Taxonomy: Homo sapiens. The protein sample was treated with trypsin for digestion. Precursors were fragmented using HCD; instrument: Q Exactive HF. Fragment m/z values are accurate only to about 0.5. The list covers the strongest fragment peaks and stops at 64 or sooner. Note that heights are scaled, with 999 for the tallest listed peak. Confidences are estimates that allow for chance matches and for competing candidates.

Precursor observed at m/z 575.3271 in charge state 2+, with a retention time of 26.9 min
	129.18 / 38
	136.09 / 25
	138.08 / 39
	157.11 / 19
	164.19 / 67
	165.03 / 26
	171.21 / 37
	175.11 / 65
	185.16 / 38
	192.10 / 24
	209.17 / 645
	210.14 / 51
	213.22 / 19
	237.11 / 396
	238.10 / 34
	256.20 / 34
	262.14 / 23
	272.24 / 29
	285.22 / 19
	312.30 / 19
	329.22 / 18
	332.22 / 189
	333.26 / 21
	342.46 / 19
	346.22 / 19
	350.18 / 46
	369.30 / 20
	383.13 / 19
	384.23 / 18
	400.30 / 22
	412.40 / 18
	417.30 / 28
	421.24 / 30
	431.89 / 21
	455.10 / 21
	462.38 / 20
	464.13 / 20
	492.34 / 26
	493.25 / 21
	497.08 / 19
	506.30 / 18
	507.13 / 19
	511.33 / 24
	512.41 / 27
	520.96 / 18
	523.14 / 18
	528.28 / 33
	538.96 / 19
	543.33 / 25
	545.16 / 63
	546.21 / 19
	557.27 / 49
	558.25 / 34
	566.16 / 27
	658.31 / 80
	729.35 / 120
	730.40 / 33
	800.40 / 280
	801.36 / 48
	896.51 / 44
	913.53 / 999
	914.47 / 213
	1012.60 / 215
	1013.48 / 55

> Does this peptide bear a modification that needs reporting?
Negative.

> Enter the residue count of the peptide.
The peptide has 11 residues.

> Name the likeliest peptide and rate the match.
HVLAALQAGNR, 0.99

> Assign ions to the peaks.
y1 at 175.11, a2 at 209.17, b2 at 237.11, b3-H2O at 332.22, b3 at 350.18, y4 at 417.30, b4 at 421.24, b5 at 492.34, y5-NH3 at 528.28, y5 at 545.16, y5 isotope at 546.21, y6 at 658.31, y7 at 729.35, y7 isotope at 730.40, y8 at 800.40, y8 isotope at 801.36, y9-NH3 at 896.51, y9 at 913.53, y9 isotope at 914.47, y10 at 1012.60, y10 isotope at 1013.48

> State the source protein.
Talin-1 (TLN1, Q9Y490), residues 1963 to 1973.

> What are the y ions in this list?
y1, y4, y5, y6, y7, y8, y9 and y10.

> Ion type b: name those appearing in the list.
b2, b3, b4 and b5.

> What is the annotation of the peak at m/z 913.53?
Peak at m/z 913.53, assigned y9: the last 9 residues (LAALQAGNR), charge 1+.